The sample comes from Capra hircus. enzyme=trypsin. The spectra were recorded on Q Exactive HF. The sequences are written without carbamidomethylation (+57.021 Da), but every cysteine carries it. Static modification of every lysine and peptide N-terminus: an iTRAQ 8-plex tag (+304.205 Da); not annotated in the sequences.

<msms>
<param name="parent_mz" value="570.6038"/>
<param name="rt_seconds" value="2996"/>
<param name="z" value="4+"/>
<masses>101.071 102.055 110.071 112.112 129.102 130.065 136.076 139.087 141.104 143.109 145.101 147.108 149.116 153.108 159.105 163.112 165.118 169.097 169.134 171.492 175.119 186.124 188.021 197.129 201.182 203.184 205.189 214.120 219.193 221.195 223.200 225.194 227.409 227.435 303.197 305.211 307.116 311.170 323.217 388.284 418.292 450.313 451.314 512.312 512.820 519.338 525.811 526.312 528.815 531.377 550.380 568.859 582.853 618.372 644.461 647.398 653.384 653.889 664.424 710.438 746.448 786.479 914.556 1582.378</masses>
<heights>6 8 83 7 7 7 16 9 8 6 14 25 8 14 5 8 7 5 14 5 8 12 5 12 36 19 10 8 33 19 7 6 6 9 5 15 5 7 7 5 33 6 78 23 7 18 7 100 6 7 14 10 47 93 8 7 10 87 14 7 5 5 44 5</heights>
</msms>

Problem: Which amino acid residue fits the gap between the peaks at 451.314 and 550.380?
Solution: Measured gap 99.066 versus residue mass 99.068: a match to valine (V).

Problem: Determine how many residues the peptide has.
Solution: It contains 16 residues.

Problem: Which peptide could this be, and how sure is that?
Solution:
1) LTPLGQHLAALPVNVK (99%)

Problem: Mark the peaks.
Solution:
mz,ion
451.314,y1
550.380,y2
664.424,y3
418.292,b1
519.338,b2
914.556,b6
526.312,b7++
582.853,b8++
618.372,b9++
653.889,b10++
710.438,b11++
647.398,y3-NH3
169.134,int PV-CO
197.129,int PV
311.170,int PVN
101.071,imm Q
110.071,imm H
305.211,cleaved tag

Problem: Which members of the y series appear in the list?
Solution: y1, y2 and y3.

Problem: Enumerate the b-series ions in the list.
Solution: b1, b2, b6, b7, b8, b9, b10 and b11.

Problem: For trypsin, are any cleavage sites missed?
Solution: There are none.